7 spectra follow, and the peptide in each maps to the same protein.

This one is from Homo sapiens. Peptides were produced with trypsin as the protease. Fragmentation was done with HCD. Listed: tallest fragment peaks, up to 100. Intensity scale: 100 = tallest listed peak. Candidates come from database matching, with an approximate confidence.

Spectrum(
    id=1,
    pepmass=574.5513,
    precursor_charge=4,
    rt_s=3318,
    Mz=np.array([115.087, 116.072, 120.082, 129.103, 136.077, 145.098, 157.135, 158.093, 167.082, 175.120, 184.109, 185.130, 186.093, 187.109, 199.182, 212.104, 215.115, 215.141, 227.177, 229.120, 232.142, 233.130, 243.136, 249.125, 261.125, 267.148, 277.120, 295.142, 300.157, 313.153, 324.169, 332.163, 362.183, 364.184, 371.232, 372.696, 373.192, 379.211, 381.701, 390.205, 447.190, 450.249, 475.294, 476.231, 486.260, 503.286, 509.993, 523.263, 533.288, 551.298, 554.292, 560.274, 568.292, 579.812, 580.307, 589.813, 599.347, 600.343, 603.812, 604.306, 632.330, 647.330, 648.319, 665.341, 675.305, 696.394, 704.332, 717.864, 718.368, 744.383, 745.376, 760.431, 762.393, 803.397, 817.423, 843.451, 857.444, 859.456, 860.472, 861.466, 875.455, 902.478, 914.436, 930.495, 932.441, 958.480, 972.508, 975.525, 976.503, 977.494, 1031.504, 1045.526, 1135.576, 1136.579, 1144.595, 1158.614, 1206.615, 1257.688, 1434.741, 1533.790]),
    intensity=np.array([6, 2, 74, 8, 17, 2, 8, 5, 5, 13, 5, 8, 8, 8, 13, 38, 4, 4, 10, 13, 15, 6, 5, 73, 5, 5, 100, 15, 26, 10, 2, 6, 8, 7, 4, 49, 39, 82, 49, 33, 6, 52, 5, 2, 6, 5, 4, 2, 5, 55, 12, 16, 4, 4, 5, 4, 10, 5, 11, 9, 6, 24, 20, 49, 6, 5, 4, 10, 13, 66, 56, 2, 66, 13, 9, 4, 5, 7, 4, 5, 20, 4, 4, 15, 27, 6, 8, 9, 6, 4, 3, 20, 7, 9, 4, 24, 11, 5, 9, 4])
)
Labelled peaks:
y(1): 175.120
y(2): 232.142
y(3): 379.211
y(4): 450.249
y(5): 551.298
y(6): 665.341
y(7): 762.393
y(7)^2: 381.701
y(8): 861.466
y(9): 976.503
b(2): 277.120
b(3): 390.205
b(4): 503.286
b(5): 632.330
b(6): 760.431
b(7): 875.455
b(8): 972.508
b(9): 1135.576
b(9)^2: 568.292
b(10): 1206.615
b(10)^2: 603.812
b(12): 1434.741
b(12)^2: 717.864
b(13): 1533.790
y(1)-NH3: 158.093
y(2)-NH3: 215.115
y(3)-NH3: 362.183
y(5)-H2O: 533.288
y(5)-H2O^2: 267.148
y(6)-H2O: 647.330
y(6)-NH3: 648.319
y(6)-H2O^2: 324.169
y(7)-H2O: 744.383
y(7)-NH3: 745.376
y(7)-H2O^2: 372.696
y(7)-NH3^2: 373.192
y(8)-H2O: 843.451
y(9)-H2O: 958.480
b(7)-H2O: 857.444
a(2): 249.125
a(4): 475.294
internal-AL-CO: 157.135
internal-PN-CO: 184.109
internal-AL: 185.130
internal-LL-CO: 199.182
internal-PN: 212.104
internal-EL-CO: 215.141
internal-LL: 227.177
internal-LD: 229.120
internal-PY-CO: 233.130
internal-EL: 243.136
internal-PY: 261.125
internal-PNT-H2O: 295.142
internal-ALD: 300.157
internal-PNT: 313.153
internal-PYA: 332.163
internal-LEK: 371.232
internal-DPYA: 447.190
internal-LEKD: 486.260
internal-PYALD: 560.274
F immonium: 120.082
Y immonium: 136.077
b(12)^2 iso1: 718.368
b(9) iso1: 1136.579
Peptide call: FELLEKDPYALDVPNTAFGR (very high)

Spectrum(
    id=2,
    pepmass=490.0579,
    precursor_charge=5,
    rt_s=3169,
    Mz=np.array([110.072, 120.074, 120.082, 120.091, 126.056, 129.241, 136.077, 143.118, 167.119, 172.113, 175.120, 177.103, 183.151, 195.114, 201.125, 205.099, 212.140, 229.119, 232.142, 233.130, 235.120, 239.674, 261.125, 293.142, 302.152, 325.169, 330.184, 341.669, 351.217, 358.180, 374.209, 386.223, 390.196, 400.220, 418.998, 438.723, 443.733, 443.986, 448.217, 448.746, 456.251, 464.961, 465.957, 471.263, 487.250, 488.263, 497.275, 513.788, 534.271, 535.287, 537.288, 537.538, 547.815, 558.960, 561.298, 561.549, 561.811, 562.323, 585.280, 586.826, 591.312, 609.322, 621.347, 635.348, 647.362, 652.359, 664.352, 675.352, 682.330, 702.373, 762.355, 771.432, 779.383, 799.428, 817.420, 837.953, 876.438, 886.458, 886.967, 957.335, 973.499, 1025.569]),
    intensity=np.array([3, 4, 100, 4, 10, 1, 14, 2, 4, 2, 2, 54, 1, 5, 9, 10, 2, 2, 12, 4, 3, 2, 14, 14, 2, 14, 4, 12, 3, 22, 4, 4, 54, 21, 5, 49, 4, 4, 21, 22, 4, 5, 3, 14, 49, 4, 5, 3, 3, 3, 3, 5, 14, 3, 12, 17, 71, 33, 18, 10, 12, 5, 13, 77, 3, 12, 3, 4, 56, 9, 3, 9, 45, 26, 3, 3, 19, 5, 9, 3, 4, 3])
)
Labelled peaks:
y(1): 175.120
y(2): 232.142
y(4): 448.217
y(5): 585.280
y(5)^2: 293.142
y(6): 682.330
y(6)^2: 341.669
y(7): 779.383
y(7)^2: 390.196
y(8): 876.438
y(8)^2: 438.723
y(9): 973.499
y(9)^2: 487.250
y(9)^3: 325.169
y(15)^3: 558.960
y(16)^2: 886.458
y(16)^3: 591.312
b(2): 205.099
b(3): 302.152
b(6): 675.352
b(9): 1025.569
b(10)^2: 561.811
y(7)-NH3: 762.355
a(2): 177.103
a(6): 647.362
internal-PP-CO: 167.119
internal-PP: 195.114
internal-PY-CO: 233.130
internal-PH: 235.120
internal-PY: 261.125
internal-PPR: 351.217
internal-PPY: 358.180
internal-PYL: 374.209
internal-PPYL: 471.263
internal-PPRPGF: 652.359
internal-PRPGFF: 702.373
H immonium: 110.072
F immonium: 120.082
Y immonium: 136.077
y(16)^2 iso1: 886.967
Peptide call: GFPPYLPPRPGFFPPPPHSEGR (very high)

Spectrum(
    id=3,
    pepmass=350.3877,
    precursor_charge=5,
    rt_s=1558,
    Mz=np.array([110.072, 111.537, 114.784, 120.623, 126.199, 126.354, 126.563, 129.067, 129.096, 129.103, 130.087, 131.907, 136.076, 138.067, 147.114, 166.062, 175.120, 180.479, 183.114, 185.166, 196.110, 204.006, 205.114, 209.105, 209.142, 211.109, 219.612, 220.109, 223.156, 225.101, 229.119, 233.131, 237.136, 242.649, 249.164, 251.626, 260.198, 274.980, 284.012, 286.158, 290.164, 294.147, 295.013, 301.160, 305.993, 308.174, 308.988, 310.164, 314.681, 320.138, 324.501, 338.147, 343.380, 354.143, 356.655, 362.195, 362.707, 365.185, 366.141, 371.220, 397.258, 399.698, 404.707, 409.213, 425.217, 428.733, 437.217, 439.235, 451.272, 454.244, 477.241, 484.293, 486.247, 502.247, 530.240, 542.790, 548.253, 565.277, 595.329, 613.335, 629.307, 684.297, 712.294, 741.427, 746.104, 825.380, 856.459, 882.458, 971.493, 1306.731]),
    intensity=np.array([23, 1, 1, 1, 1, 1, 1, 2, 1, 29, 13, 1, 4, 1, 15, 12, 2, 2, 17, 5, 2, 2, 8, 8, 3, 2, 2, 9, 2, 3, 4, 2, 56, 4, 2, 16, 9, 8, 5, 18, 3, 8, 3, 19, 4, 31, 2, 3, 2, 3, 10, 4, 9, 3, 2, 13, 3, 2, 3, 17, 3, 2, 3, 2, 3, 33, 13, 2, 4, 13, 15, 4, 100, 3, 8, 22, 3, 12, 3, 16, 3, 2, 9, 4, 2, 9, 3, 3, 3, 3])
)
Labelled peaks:
y(1): 147.114
y(2): 260.198
y(3): 397.258
y(4): 484.293
y(4)^2: 242.649
y(5): 613.335
y(5)^3: 205.114
y(6): 741.427
y(6)^2: 371.220
y(7): 856.459
y(7)^2: 428.733
y(7)^3: 286.158
y(8): 971.493
y(8)^2: 486.247
y(8)^3: 324.501
y(9)^2: 542.790
y(9)^3: 362.195
b(2): 237.136
b(3): 308.174
b(4): 437.217
b(5): 565.277
y(1)-H2O: 129.103
y(1)-NH3: 130.087
y(5)-H2O: 595.329
y(6)-NH3^2: 362.707
y(8)-H2O^2: 477.241
b(3)-H2O: 290.164
b(5)-NH3: 548.253
a(2): 209.142
internal-HA: 209.105
internal-SH: 225.101
internal-LN(+0.98): 229.119
internal-HAE-H2O: 320.138
internal-HAE: 338.147
internal-ESH: 354.143
H immonium: 110.072
Peptide call: VHAEQVLN(+0.98)DKESHIK (very high)

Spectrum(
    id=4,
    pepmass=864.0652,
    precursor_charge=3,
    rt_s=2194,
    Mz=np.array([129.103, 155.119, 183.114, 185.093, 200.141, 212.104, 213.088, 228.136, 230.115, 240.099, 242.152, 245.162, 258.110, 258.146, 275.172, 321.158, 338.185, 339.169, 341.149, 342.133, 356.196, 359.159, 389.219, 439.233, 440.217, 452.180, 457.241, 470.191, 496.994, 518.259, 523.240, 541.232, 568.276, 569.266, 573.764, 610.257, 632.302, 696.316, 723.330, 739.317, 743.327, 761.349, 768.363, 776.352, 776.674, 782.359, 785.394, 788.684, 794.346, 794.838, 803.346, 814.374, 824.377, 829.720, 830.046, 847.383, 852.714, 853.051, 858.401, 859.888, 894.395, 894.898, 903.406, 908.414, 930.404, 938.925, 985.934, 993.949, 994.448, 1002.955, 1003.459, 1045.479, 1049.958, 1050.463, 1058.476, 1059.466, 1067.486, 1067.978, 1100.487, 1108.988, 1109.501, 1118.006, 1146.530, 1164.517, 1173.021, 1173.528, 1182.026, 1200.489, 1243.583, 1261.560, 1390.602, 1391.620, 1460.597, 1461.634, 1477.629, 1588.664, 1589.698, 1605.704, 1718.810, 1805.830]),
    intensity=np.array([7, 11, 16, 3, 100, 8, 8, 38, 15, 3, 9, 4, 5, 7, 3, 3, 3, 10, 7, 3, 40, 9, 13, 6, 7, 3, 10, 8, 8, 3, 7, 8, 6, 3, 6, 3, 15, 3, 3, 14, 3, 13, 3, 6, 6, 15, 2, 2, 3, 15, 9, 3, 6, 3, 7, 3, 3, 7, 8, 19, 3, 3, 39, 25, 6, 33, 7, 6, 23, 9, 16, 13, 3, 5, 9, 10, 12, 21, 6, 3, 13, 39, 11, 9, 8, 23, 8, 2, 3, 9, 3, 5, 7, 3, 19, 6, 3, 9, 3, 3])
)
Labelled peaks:
y(2): 275.172
y(3): 389.219
y(4): 518.259
y(5): 632.302
y(6): 761.349
y(7): 908.414
y(8): 1045.479
y(8)^2: 523.240
y(9): 1146.530
y(9)^2: 573.764
y(10): 1261.560
y(11): 1390.602
y(12): 1477.629
y(12)^2: 739.317
y(13): 1605.704
y(13)^2: 803.346
y(14)^2: 859.888
y(15): 1805.830
y(15)^2: 903.406
y(16)^2: 938.925
y(17)^2: 1002.955
y(18)^2: 1067.486
y(19)^2: 1118.006
y(20)^2: 1182.026
b(2): 228.136
b(3): 356.196
b(4): 457.241
b(7): 785.394
y(1)-H2O: 129.103
y(2)-NH3: 258.146
y(6)-H2O: 743.327
y(12)-NH3: 1460.597
y(13)-NH3: 1588.664
y(13)-H2O^2: 794.346
y(13)-NH3^2: 794.838
y(15)-H2O^2: 894.395
y(15)-NH3^2: 894.898
y(16)-NH3^2: 930.404
y(17)-H2O^2: 993.949
y(17)-NH3^2: 994.448
y(18)-H2O^2: 1058.476
y(19)-H2O^2: 1108.988
y(19)-NH3^2: 1109.501
y(20)-H2O^2: 1173.021
y(20)-NH3^2: 1173.528
b(3)-H2O: 338.185
b(3)-NH3: 339.169
b(4)-H2O: 439.233
b(4)-NH3: 440.217
b(5)-H2O: 568.276
b(5)-NH3: 569.266
b(7)-NH3: 768.363
a(2): 200.141
p-NH3^3: 858.401
internal-QT-H2O: 212.104
internal-QT: 230.115
internal-EQ-H2O: 240.099
internal-LQ: 242.152
internal-EQ: 258.110
internal-QTE-H2O: 341.149
internal-QTE: 359.159
y(17)^2 iso1: 1003.459
Peptide call: NLQTEQASLQSEN(+0.98)THFENENQK (very high)

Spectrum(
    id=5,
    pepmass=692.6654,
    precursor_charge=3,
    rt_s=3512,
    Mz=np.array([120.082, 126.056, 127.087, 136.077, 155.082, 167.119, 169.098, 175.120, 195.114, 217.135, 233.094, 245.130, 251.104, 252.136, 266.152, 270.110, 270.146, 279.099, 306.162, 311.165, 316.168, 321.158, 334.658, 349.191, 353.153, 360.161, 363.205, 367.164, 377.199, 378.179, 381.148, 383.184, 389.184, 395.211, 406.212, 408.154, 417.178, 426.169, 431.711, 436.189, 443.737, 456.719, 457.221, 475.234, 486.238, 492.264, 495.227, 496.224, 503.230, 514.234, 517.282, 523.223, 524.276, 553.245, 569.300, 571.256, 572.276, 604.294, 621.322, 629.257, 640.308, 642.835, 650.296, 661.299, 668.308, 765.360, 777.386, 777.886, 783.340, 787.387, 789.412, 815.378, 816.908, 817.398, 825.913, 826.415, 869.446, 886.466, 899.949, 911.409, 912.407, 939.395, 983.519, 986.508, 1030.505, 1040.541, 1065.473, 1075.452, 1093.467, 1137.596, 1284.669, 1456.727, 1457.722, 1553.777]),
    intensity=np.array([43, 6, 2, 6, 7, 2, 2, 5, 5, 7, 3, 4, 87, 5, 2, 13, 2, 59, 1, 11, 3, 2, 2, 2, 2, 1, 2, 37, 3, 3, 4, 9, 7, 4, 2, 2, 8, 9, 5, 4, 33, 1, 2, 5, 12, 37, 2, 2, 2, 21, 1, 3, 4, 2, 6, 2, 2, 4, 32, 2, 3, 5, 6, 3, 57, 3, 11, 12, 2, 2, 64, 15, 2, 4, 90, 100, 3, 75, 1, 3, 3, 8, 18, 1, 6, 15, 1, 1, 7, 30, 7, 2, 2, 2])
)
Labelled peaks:
y(1): 175.120
y(2): 306.162
y(3): 377.199
y(5): 621.322
y(5)^2: 311.165
y(7): 789.412
y(7)^2: 395.211
y(8): 886.466
y(8)^2: 443.737
y(9): 983.519
y(9)^2: 492.264
y(10): 1040.541
y(11): 1137.596
y(11)^2: 569.300
y(12): 1284.669
y(12)^2: 642.835
y(15): 1553.777
y(15)^2: 777.386
y(16)^2: 825.913
b(2): 279.099
b(3): 426.169
b(4): 523.223
b(8): 939.395
b(10): 1093.467
y(5)-NH3: 604.294
y(8)-NH3: 869.446
y(16)-H2O^2: 816.908
y(16)-NH3^2: 817.398
b(3)-H2O: 408.154
b(10)-H2O: 1075.452
a(2): 251.104
a(4): 495.227
a(10): 1065.473
internal-PG-CO: 127.087
internal-PG: 155.082
internal-PP-CO: 167.119
internal-PA: 169.098
internal-PP: 195.114
internal-FP-CO: 217.135
internal-FP: 245.130
internal-PPG: 252.136
internal-PPA: 266.152
internal-PGD: 270.110
internal-APF: 316.168
internal-PGPP: 349.191
internal-PPPA: 363.205
internal-PPGD: 367.164
internal-PGDF: 417.178
internal-PPGDF: 514.234
internal-PGPPPA: 517.282
internal-PGDFPG: 571.256
F immonium: 120.082
Y immonium: 136.077
y(15)^2 iso1: 777.886
y(16)^2 iso1: 826.415
Peptide call: DYFPPGDFPGPPPAPFAMR (very high)

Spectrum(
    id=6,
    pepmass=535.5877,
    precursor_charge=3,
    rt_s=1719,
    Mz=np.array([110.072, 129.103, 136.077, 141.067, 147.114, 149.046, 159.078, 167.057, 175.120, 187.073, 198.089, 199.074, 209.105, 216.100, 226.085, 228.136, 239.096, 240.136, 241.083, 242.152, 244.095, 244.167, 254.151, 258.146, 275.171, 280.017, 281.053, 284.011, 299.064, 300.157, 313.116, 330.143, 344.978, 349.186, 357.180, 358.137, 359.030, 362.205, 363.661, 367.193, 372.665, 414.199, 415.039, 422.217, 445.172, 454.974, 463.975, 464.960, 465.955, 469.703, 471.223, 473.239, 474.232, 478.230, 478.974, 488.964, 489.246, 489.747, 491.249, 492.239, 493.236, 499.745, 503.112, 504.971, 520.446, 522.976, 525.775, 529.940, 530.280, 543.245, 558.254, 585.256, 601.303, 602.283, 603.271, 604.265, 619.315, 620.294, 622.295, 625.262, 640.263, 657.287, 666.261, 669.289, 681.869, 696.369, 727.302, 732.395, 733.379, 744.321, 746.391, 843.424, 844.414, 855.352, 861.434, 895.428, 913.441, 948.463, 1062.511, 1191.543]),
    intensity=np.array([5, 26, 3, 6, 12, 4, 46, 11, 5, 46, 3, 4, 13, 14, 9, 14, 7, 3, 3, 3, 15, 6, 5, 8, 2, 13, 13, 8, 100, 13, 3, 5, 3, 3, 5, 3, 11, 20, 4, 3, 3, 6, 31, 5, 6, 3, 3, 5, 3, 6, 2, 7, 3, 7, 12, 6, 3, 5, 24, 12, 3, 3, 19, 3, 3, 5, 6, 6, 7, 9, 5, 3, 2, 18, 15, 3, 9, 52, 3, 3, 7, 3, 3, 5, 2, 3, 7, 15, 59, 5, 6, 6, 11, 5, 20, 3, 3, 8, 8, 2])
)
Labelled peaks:
y(1): 147.114
y(2): 275.171
y(3): 362.205
y(4): 491.249
y(5): 620.294
y(6): 733.379
y(6)^2: 367.193
y(7): 861.434
y(8): 948.463
y(9): 1062.511
y(10): 1191.543
b(2): 187.073
b(3): 300.157
b(4): 414.199
b(5): 543.245
b(6): 657.287
b(7): 744.321
y(1)-H2O: 129.103
y(2)-NH3: 258.146
y(4)-H2O: 473.239
y(5)-H2O: 602.283
y(5)-NH3: 603.271
y(7)-H2O: 843.424
y(7)-NH3: 844.414
y(7)-H2O^2: 422.217
b(6)-NH3: 640.263
b(7)-NH3: 727.302
b(8)-NH3: 855.352
a(2): 159.078
internal-SQ-H2O: 198.089
internal-SQ: 216.100
internal-NE-H2O: 226.085
internal-LN: 228.136
internal-QL: 242.152
internal-NE: 244.095
internal-NSQ: 330.143
internal-LNE: 357.180
internal-NEN: 358.137
internal-NENS: 445.172
internal-LNEN: 471.223
Peptide call: DALNENSQLQ(+0.98)ESQK (high)

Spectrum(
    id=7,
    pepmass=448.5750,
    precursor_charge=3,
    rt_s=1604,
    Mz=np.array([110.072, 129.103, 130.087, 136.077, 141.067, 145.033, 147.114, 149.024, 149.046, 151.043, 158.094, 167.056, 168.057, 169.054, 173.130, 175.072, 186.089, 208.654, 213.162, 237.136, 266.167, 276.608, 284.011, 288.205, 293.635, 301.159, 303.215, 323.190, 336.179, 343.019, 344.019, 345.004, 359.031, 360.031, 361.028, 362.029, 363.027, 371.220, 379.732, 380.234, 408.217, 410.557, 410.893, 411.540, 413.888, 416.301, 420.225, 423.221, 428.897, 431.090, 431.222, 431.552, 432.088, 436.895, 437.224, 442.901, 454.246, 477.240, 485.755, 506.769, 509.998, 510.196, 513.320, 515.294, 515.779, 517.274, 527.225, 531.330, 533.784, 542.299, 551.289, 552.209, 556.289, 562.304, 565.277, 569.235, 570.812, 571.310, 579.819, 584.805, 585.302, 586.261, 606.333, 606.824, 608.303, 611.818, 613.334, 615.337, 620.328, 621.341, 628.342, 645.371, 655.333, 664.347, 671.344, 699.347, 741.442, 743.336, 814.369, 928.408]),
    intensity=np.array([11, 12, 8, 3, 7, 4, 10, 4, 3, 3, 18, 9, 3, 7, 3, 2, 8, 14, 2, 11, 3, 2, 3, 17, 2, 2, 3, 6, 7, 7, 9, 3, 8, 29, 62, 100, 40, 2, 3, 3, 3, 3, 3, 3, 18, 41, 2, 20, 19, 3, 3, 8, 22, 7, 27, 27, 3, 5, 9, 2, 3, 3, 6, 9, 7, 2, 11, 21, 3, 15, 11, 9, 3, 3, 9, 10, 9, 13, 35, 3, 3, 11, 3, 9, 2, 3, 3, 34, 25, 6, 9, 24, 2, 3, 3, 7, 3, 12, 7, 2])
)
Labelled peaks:
y(1): 147.114
y(2): 303.215
y(3): 416.301
y(3)^2: 208.654
y(4): 531.330
y(4)^2: 266.167
y(5): 645.371
y(5)^2: 323.190
y(6)^2: 379.732
y(8)^2: 515.294
y(9)^2: 579.819
y(10)^2: 615.337
y(10)^3: 410.557
b(2): 186.089
b(5): 586.261
b(5)^2: 293.635
b(6): 699.347
y(1)-H2O: 129.103
y(1)-NH3: 130.087
y(4)-H2O: 513.320
y(5)-NH3: 628.342
y(6)-NH3^2: 371.220
y(9)-H2O^2: 570.812
y(9)-NH3^2: 571.310
y(10)-H2O^2: 606.333
y(10)-NH3^2: 606.824
b(5)-NH3: 569.235
a(2): 158.094
p-NH3^3: 442.901
y(10)^3 iso1: 410.893
Peptide call: NAERN(+0.98)LNDLRK (very high)

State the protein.
Melanoma inhibitory activity protein 2 (MIA2, Q96PC5).

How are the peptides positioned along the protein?
DALNENSQLQESQK (818-831), VHAEQVLNDKESHIK (859-873), NLQTEQASLQSENTHFENENQK (964-985), NAERNLNDLRK (1077-1087), FELLEKDPYALDVPNTAFGR (1103-1122), DYFPPGDFPGPPPAPFAMR (1341-1359), GFPPYLPPRPGFFPPPPHSEGR (1366-1387).

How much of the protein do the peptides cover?
In residues: 123 of 1412, or 9%.